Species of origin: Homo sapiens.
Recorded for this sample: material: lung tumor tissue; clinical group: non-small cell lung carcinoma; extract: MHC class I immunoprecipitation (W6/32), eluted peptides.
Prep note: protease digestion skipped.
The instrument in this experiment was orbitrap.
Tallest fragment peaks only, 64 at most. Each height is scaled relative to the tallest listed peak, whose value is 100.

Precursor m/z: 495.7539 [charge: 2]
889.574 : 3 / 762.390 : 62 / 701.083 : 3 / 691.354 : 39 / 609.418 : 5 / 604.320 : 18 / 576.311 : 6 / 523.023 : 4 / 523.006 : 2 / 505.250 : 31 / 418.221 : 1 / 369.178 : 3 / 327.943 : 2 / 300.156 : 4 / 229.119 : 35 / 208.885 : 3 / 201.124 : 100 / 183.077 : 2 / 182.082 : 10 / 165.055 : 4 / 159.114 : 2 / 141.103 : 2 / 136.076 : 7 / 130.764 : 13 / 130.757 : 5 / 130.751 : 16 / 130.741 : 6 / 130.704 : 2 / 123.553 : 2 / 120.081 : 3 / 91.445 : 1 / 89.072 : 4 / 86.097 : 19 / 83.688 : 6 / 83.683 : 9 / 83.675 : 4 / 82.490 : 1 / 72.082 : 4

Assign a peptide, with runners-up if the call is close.
DIASVSGRW
Est. probability: 99%

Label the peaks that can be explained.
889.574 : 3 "?" / 762.390 : 62 "y7" / 701.083 : 3 "?" / 691.354 : 39 "y6" / 609.418 : 5 "?" / 604.320 : 18 "y5" / 576.311 : 6 "?" / 523.023 : 4 "?" / 523.006 : 2 "?" / 505.250 : 31 "y4" / 418.221 : 1 "y3" / 369.178 : 3 "b4-H2O" / 327.943 : 2 "?" / 300.156 : 4 "b3" / 229.119 : 35 "b2" / 208.885 : 3 "?" / 201.124 : 100 "a2" / 183.077 : 2 "?" / 182.082 : 10 "?" / 165.055 : 4 "?" / 159.114 : 2 "?" / 141.103 : 2 "?" / 136.076 : 7 "?" / 130.764 : 13 "?" / 130.757 : 5 "?" / 130.751 : 16 "?" / 130.741 : 6 "?" / 130.704 : 2 "?" / 123.553 : 2 "?" / 120.081 : 3 "?" / 91.445 : 1 "?" / 89.072 : 4 "?" / 86.097 : 19 "imm L/I" / 83.688 : 6 "?" / 83.683 : 9 "?" / 83.675 : 4 "?" / 82.490 : 1 "?" / 72.082 : 4 "imm V"

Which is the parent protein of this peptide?
Protein bicaudal C homolog 1 (BICC1, Q9H694), residues 966 to 974.